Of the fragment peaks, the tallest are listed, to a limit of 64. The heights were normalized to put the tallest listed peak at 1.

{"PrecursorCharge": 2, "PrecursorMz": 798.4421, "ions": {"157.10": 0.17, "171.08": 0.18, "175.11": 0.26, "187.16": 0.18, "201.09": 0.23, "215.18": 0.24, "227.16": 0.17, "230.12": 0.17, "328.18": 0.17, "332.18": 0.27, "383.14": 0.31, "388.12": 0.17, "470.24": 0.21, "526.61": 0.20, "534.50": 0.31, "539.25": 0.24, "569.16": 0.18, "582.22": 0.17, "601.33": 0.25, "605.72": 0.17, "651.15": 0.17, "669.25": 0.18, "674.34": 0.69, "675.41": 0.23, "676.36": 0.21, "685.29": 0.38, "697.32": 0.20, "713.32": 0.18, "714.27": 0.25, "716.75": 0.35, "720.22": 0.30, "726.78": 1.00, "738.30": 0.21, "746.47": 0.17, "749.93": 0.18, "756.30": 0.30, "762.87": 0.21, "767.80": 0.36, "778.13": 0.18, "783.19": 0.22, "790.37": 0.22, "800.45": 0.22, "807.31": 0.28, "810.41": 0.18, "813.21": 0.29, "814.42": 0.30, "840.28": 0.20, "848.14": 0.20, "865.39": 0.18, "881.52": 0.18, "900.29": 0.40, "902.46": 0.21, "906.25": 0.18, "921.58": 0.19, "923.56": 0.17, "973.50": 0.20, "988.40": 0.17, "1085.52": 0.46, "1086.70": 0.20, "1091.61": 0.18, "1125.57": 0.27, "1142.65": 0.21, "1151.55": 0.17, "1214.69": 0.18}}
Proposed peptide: TGSHAQDILEVIGKK [99%]
Modifications: none
Molecular formula: C69H118N20O23
Explained intensity: 11%
From protein: thioredoxin-dependent peroxiredoxin (Tery_3959, Q10XN9)
Observed mass: 1594.870 Da
Identified fragments:
m/z 332.18: y3
m/z 383.14: b4
m/z 582.22: b6
m/z 697.32: b7
m/z 810.41: b8
m/z 923.56: b9
m/z 1142.65: y10
m/z 1151.55: b11

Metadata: Sample species: Trichodesmium erythraeum IMS101. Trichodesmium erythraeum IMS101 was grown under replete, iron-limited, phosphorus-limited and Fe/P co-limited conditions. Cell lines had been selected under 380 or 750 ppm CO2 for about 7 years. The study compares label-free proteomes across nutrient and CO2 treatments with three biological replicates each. Conditions of this sample: strain: IMS101. Protease for the digest: trypsin. Spectrometer: Orbitrap Fusion. Fragments were measured at unit resolution, so match them within 0.5 m/z.